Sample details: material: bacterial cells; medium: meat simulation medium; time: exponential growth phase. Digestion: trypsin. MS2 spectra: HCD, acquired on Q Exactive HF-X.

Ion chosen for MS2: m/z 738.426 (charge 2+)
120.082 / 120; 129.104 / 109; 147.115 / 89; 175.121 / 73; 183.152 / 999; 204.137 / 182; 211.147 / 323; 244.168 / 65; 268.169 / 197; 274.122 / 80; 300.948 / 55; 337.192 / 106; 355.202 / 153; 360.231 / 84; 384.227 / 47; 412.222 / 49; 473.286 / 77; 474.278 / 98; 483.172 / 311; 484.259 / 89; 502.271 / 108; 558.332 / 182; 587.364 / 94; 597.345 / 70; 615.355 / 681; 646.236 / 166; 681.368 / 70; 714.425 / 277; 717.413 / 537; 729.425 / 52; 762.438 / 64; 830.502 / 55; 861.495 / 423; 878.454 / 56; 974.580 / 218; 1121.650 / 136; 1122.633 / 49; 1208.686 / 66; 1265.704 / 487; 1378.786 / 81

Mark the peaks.
183.15: a2, 615.36: b6, 1265.70: y13, 861.50: b8, 211.15: b2, 714.43: y8, 974.58: y10, 268.17: b3, 558.33: y6, 204.14: y2, 355.20: b4, 1121.65: y11, 120.08: immonium F, 129.10: y1-H2O, 502.27: b5, 337.19: b4-H2O, 474.28: a5, 587.36: a6, 147.12: y1, 484.26: b5-H2O, 360.23: y4, 1378.79: y14, 597.35: b6-H2O, 1208.69: y12, 729.43: parent-H2O++, 412.22: int. PTGVG

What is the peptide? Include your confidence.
{"PIGSFLFVGPTGVGK": 0.99}